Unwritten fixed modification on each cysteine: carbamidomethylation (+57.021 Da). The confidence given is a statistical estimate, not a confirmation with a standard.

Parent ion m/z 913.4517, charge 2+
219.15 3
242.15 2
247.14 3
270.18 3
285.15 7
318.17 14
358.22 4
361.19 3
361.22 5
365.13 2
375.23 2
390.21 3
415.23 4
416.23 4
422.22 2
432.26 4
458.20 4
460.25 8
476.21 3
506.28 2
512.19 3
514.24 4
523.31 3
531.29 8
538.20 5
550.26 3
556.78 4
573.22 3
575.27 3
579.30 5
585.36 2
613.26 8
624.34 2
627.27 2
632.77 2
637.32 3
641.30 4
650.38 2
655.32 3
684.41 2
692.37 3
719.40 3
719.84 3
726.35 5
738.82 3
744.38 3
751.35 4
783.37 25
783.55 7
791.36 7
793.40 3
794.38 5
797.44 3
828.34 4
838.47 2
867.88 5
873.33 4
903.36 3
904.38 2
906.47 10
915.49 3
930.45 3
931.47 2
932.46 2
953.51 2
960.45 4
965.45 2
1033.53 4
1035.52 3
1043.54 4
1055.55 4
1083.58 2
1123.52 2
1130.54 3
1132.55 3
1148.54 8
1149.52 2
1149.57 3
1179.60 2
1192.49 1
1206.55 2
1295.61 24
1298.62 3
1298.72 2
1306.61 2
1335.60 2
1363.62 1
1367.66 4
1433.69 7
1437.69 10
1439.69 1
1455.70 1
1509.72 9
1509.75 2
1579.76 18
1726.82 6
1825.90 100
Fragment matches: y3 +EVK 375.23, y6 +CTF 783.37, y8 +HI 1033.53, y9 +D 1148.54, y10 +F 1295.61, y12 +AA 1437.69, y14 +AA 1579.76, y15 +F 1726.82, b2 +VF 247.14, b3 +A 318.17, b5 +AA 460.25, b6 +A 531.29, b8 +FD 793.40, b9 +H 930.45, b10 +I 1043.54, b13²⁺ +CTF 726.35, y9-H2O 1130.54, b13-H2O 1433.69, a2 219.15, a5 432.26, precursor 1825.90, internal FAAA 361.19, internal CTFE 538.20
Ranking:
  VFAAAAFDHICTFEVK (very strong, 99%)
Chemical formula: C85H124N20O23S
Error: +1.1 ppm
Backbone bonds with an ion: 11 of 15
From protein: EPM2A-interacting protein 1 (EPM2AIP1, Q7L775)
Residues: 403-418
Order not fixed by the main ion series: C11-F13, E14-K16

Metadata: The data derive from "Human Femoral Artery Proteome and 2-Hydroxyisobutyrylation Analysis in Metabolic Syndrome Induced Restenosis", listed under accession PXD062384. The sample under study is from Homo sapiens. The enzyme used for digestion was trypsin. The spectra were recorded on timsTOF Pro. Charge deconvolution was applied to those fragments whose charge was readable.